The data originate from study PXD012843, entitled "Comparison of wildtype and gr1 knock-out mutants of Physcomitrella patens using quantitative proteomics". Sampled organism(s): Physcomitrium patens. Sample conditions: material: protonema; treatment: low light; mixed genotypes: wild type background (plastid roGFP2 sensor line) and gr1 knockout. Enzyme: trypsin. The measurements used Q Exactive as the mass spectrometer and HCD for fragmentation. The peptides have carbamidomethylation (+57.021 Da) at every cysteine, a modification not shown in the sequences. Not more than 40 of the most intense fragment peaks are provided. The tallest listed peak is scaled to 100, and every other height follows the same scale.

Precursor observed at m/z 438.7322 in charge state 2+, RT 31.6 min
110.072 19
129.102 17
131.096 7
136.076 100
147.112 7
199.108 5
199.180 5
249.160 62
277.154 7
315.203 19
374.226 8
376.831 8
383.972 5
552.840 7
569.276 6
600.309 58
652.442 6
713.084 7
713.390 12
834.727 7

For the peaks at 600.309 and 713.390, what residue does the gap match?
A gap of 113.081 fits leucine or isoleucine (L/I), residue mass 113.084.

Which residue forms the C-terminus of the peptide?
K (lysine).

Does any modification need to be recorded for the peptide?
None.

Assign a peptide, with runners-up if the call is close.
YIGNNPAK (very high)

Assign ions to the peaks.
y1-18 129.10
immonium Y 136.08
y1 147.11
a2 249.16
b2 277.15
y3 315.20
y6 600.31
y7 713.39

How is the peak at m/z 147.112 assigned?
The m/z 147.112 peak is y1, meaning the last residue (K), charge 1+.

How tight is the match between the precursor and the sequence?
m/z (calc) = 438.7323; error = -0.3 ppm.

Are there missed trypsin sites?
No site was missed.